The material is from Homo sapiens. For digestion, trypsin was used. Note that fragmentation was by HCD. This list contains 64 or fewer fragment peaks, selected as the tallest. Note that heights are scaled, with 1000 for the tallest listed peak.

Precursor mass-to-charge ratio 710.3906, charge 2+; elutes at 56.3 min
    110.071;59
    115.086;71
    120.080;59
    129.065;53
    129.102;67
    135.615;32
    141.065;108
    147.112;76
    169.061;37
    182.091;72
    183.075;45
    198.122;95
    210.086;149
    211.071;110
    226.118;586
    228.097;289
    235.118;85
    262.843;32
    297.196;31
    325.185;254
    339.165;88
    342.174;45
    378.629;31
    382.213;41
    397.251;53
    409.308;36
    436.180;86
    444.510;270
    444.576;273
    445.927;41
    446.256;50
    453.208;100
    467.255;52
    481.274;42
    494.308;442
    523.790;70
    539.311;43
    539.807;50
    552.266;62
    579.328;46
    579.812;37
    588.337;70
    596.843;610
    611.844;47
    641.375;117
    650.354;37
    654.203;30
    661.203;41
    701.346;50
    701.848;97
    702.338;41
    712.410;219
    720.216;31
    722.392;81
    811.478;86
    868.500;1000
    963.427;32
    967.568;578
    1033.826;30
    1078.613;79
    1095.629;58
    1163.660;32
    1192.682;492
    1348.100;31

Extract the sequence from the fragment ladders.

Precursor record: m/z 710.3906 | charge 2+ | neutral mass 1418.767 Da.

y series | from C-terminus | start H2O + H+ (19.018):
y1 147.112: +128.094 = K
y3 397.251: +250.139 = tentatively H + L/I, order unknown
y4 494.308: +97.057 = P
y5 641.375: +147.067 = F
y6 712.410: +71.035 = A
y7 811.478: +99.068 = V
y8 868.500: +57.022 = G
y9 967.568: +99.068 = V
y10 1095.629: +128.061 = Q
y11 1192.682: +97.053 = P
The whole peptide (MH+) lies 227.09 above the last y ion, matching a gap that this step does not resolve

b ions, from the N-terminus, starting at a proton (1.007):
b ion 228.097: +227.090 = a gap that this step does not resolve
b ion 453.208: +225.111 = tentatively P + Q, order unknown

Together the steps give [227.090]PQVGVAFP[250.139]K, with each open stretch written as its mass.

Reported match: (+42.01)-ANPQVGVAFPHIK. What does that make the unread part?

(+42.01)-AN accounts for the 227.090 gap (calc. 227.091).
HI accounts for the 250.139 gap (calc. 250.143).
Its calculated mass is 1418.767 Da, and the precursor gives 1418.767.

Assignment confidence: 0.99
Peak labels:
  110.07 H immonium
  120.08 F immonium
  129.10 y1-18
  147.11 y1
  198.12 internal PQ-28
  210.09 b2-18
  211.07 b2-17
  226.12 internal PQ
  228.10 b2
  235.12 internal PH
  325.19 internal PQV
  397.25 y3
  436.18 b4-17
  453.21 b4
  481.27 internal PQVGV
  494.31 y4
  539.81 y10-17^2
  596.84 y11^2
  641.38 y5
  712.41 y6
  811.48 y7
  868.50 y8
  967.57 y9
  1095.63 y10
  1192.68 y11